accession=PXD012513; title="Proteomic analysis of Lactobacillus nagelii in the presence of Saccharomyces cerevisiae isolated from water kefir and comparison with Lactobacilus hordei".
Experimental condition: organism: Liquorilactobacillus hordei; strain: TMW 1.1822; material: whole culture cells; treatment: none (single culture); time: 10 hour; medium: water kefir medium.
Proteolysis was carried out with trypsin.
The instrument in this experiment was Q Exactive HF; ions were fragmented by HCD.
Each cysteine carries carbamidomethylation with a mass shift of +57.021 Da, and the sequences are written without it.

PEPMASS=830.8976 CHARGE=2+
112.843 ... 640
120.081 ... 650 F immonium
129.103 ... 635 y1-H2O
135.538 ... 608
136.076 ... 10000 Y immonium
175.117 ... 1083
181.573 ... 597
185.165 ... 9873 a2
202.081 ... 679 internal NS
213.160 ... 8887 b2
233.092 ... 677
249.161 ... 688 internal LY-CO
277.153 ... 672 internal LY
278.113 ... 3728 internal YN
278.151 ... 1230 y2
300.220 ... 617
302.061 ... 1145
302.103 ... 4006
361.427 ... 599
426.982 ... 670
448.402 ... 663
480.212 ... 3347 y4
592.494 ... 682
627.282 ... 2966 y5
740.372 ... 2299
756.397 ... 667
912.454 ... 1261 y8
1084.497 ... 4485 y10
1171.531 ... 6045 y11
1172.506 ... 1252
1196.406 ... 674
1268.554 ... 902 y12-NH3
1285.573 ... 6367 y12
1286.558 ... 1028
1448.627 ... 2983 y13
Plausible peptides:
  VLYNSGDTALFSDMK (confident, 99%)
Elemental formula: C73H113N17O25S | Matched intensity: 79% | Cleavages seen: 8 of 14 | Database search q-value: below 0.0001 | Protein match: UPF0173 metal-dependent hydrolase BSQ49_03660 (BSQ49_03660, A0A3Q8CK01) | Residues: 137-151 | Protein's organism: Liquorilactobacillus hordei